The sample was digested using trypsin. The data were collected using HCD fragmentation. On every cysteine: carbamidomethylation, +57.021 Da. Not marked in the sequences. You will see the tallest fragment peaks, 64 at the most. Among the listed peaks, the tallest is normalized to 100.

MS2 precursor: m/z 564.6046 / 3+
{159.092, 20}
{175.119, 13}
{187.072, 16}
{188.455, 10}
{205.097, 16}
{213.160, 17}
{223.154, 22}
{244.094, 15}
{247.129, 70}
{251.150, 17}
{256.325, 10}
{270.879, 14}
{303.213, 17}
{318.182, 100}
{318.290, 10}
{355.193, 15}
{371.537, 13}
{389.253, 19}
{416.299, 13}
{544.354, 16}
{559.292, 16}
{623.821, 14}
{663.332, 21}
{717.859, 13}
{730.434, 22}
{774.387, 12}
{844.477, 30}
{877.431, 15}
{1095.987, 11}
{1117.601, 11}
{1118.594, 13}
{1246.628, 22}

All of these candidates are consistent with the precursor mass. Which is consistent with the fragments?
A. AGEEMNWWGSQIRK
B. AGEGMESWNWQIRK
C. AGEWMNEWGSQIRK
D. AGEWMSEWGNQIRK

Option: B; peptide: AGEGMESWNWQIRK. Match counts for b and y ions: 4 for A, 10 for B, 5 for C and 5 for D.

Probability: 99%
Fragment assignments:
159.092: W immonium
244.094: int(GEG)
303.213: y2
416.299: y3
544.354: y4
559.292: y8^2+
623.821: y9^2+
717.859: y11^2+
730.434: y5
844.477: y6
1117.601: y8
1118.594: y8 isotope
1246.628: y9